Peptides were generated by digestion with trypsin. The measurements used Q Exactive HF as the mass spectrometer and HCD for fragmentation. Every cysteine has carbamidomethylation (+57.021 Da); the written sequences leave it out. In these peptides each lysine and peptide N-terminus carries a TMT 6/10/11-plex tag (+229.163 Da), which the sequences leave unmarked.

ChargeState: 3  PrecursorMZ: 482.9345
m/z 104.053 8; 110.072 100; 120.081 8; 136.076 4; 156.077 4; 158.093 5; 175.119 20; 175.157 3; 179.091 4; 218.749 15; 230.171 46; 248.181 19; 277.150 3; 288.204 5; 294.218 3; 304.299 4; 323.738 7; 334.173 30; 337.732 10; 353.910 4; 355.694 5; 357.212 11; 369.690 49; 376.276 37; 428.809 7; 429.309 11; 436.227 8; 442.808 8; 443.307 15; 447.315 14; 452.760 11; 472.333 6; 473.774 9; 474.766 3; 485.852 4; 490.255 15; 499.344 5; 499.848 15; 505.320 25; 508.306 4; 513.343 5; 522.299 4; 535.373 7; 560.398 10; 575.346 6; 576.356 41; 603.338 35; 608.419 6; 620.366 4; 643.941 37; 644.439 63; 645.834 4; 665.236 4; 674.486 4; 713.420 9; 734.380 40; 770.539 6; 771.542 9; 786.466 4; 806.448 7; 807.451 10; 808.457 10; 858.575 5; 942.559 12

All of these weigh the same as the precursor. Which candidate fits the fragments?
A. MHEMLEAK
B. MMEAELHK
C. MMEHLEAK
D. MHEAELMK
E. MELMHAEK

E, which is MELMHAEK.

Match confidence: secure, 99%
Fragment matches: {"y1": 376.276, "y2": 505.320, "y3": 576.356, "y4": 713.420, "y4²⁺": 357.212, "b2": 490.255, "b3": 603.338, "b4": 734.380, "b5²⁺": 436.227, "a3": 575.346, "imm. M": 104.053, "imm. H": 110.072, "whole tag": 230.171}